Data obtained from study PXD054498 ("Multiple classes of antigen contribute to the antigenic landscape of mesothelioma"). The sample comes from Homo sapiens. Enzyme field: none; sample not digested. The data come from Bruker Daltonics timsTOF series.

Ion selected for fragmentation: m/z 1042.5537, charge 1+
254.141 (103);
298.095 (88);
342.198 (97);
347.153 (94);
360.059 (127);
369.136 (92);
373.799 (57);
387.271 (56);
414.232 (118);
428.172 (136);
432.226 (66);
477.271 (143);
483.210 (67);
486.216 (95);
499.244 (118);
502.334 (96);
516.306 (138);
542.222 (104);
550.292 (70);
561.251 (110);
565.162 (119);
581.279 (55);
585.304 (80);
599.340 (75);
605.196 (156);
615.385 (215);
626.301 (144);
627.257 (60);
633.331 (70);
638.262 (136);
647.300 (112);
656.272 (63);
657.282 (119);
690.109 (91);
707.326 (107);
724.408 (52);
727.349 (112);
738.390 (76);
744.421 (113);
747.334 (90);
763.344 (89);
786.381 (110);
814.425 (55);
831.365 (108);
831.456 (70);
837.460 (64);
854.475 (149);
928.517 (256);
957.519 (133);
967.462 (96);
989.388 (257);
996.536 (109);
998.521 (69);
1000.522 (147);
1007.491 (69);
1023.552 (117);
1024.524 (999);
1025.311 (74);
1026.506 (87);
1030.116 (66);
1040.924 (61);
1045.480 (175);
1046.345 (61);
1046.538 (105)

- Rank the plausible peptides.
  {"NPSEVEVLR": "confident"}

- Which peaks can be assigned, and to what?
    1024.52 parent-18
  928.52 y8
  615.39 y5
  516.31 y4
  428.17 b4
  638.26 b6-18
  744.42 y6
  342.20 int(EVL)
  831.46 y7
  656.27 b6
  387.27 y3
  814.43 y7-17

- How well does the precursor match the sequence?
  Theoretical m/z 1042.5527; mass error +0.9 ppm.